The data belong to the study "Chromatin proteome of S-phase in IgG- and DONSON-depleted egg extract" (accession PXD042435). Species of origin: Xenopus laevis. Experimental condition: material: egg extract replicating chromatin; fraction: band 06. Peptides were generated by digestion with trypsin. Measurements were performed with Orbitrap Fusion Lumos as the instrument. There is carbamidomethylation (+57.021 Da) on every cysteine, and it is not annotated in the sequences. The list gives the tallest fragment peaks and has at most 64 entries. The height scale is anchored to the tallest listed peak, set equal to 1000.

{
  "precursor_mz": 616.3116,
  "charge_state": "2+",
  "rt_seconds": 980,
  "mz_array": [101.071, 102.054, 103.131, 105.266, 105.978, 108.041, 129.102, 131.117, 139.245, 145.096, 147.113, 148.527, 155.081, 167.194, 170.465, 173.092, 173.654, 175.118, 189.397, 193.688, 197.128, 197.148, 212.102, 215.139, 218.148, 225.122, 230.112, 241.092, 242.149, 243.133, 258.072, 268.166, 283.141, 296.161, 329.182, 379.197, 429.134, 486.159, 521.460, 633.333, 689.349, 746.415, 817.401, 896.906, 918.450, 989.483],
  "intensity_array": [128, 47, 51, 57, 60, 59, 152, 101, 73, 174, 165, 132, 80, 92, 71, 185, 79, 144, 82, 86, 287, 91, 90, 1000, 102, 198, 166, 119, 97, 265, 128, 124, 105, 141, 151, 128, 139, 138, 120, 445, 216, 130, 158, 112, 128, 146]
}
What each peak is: 101.071 imm. Q; 102.054 a1; 129.102 y1-H2O; 147.113 y1; 215.139 a2; 218.148 y2; 225.122 b2-H2O; 243.133 b2; 296.161 b3-H2O; 329.182 y3-H2O; 689.349 y6; 817.401 y7; 918.450 y8; 989.483 y9
Top candidate: ELATQLNDEAK [99%]
Modified residues: none
Calculated mass: 1230.6092 Da
Error: -0.4 ppm
Backbone bonds with an ion: 6 of 10
From protein: FACT complex subunit SPT16 (supt16h, Q9W603)
Protein positions: 482-492
Species: Xenopus laevis
Neutral mass: 1230.609 Da
Residues whose order the peaks leave open: E1-L2, L6-E9